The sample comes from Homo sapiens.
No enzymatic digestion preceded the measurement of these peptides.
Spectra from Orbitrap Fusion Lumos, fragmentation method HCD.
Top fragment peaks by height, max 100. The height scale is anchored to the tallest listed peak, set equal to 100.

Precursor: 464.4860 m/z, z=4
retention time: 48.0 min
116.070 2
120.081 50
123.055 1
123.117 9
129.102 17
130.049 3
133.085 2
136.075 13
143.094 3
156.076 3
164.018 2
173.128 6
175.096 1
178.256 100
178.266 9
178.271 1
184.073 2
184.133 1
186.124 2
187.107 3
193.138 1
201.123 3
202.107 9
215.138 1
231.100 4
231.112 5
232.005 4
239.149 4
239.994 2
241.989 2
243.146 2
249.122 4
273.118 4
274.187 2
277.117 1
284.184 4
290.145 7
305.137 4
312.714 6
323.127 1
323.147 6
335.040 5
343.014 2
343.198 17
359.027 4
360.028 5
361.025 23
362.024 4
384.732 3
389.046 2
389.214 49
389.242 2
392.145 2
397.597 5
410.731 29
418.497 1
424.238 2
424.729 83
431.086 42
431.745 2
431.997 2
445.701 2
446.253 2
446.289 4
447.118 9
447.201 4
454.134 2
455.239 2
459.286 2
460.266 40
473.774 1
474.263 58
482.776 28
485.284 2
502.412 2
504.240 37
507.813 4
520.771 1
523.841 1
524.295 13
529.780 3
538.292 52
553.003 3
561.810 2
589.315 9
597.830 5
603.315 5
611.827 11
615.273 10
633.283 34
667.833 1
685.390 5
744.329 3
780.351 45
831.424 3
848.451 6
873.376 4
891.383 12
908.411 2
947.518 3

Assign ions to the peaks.
290.145 [y2 +RD], 389.214 [y3 +V], 504.240 [y4 +D], 633.283 [y5 +E], 780.351 [y6 +F], 908.411 [y7 +Q], 685.390 [b6], 343.198 [b6^2+], 848.451 [b7 +Y], 424.729 [b7^2+], 947.518 [b8 +V], 474.263 [b8^2+], 538.292 [b9^2+ +Q], 611.827 [b10^2+ +F], 273.118 [y2-NH3], 615.273 [y5-H2O], 891.383 [y7-NH3], 445.701 [y7-H2O^2+], 831.424 [b7-NH3], 529.780 [b9-NH3^2+], 603.315 [b10-NH3^2+], 667.833 [b11-NH3^2+], 249.122 [internal FE-CO], 277.117 [internal FE], 392.145 [internal FED], 120.081 [imm. F], 136.075 [imm. Y]

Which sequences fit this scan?
1. RPRGFAYVQFEDVRD | confident

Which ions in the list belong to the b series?
b6, b7, b8, b9 and b10.

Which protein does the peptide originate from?
Serine/arginine-rich splicing factor 10 (SRSF10, O75494), residues 49 to 63; it is shared, with other genes numbering 1.

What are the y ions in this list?
y2, y3, y4, y5, y6 and y7.